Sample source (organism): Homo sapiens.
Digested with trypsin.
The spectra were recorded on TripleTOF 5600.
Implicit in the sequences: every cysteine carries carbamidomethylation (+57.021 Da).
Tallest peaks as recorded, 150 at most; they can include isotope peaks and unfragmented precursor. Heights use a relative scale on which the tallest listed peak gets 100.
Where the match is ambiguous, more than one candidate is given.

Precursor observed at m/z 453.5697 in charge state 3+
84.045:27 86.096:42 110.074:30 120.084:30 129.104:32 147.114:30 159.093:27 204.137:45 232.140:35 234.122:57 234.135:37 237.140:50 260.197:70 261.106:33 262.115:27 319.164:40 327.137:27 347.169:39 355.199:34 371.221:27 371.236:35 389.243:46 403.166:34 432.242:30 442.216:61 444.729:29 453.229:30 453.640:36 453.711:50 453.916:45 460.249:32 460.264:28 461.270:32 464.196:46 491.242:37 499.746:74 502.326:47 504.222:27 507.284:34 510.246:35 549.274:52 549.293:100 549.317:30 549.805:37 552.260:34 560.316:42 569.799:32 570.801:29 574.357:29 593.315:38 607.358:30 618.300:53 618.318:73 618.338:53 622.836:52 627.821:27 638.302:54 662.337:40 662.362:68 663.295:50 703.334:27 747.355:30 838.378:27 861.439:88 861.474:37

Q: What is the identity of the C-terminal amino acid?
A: K = lysine.

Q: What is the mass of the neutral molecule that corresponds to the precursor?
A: First m/z − 1.00728, then × 3: 1357.687 Da.

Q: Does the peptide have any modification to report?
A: No, nothing to report.

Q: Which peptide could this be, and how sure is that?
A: NFVHAQCLELK, probability 0.90

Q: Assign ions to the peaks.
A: 84.05 = immonium E-H2O | 86.10 = immonium L/I | 110.07 = immonium H | 120.08 = immonium F | 129.10 = y1-H2O | 147.11 = y1 | 234.12 = a2 | 260.20 = y2 | 262.12 = b2 | 371.24 = y3-H2O | 389.24 = y3 | 403.17 = int(CLE) | 491.24 = y8-NH3 2+ | 502.33 = y4 | 549.29 = y9 2+ | 552.26 = b5-NH3 | 622.84 = y10 2+ | 662.36 = y5 | 861.44 = y7

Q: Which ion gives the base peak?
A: For m/z 549.293, the assignment is y9 2+: the last 9 residues (VHAQCLELK), charge 2+.

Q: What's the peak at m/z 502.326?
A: Peak at m/z 502.326, assigned y4: the last 4 residues (LELK), charge 1+.

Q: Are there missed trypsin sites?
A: No.